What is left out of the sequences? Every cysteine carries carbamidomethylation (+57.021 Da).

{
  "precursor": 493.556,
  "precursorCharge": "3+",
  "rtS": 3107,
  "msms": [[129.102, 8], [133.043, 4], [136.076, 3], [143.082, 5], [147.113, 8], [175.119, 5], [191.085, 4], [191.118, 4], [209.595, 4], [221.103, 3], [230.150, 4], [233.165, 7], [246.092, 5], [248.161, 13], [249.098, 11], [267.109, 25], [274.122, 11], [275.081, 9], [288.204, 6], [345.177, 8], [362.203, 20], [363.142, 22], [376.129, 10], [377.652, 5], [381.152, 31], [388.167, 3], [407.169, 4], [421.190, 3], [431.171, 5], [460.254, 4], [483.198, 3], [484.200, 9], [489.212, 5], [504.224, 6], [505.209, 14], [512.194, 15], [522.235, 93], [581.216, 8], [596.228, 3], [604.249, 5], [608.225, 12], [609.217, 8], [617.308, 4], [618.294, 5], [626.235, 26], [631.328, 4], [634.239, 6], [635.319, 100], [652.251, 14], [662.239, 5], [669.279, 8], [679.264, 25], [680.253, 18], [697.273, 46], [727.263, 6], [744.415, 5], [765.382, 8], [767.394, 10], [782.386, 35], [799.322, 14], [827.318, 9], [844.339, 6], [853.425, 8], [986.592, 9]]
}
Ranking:
* EHNMNAFLCNTK (confidence 0.99)
Modifications: only the fixed ones; Theoretical neutral mass: 1477.6442 Da; Bonds covered: 10 of 11; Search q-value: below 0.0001; Precursor neutral mass: 1477.646 Da; Order not fixed by the main ion series: E1-H2
Labelled peaks: [(129.10, "y1-H2O"), (133.04, "Imm-C(cam)"), (147.11, "y1"), (230.15, "y2-H2O"), (246.09, "int. NM"), (248.16, "y2"), (249.10, "b2-H2O"), (267.11, "b2"), (274.12, "int. LC"), (275.08, "int. CN"), (345.18, "y3-NH3"), (362.20, "y3"), (363.14, "b3-H2O"), (376.13, "int. CNT"), (381.15, "b3"), (388.17, "int. LCN"), (421.19, "int. FLC"), (431.17, "int. NMNA"), (484.20, "a4"), (489.21, "int. LCNT"), (504.22, "y4-H2O"), (505.21, "y4-NH3"), (512.19, "b4"), (522.24, "y4"), (608.23, "b5-H2O"), (617.31, "y5-H2O"), (618.29, "y5-NH3"), (626.24, "b5"), (635.32, "y5"), (669.28, "a6"), (679.26, "b6-H2O"), (697.27, "b6"), (782.39, "y6"), (827.32, "b7-NH3"), (844.34, "b7"), (853.43, "y7")]

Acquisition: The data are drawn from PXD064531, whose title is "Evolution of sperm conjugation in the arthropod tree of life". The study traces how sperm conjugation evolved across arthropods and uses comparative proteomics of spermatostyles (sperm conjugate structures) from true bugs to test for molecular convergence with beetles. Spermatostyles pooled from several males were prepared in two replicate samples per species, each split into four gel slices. Sample details: organism: Cuerna striata; material: spermatostyles (pooled from several males); extract: SDS-PAGE gel slice, in-gel tryptic digest; fraction: gel slice 4. The proteins were cleaved with trypsin. Spectrometer: Orbitrap Fusion Lumos.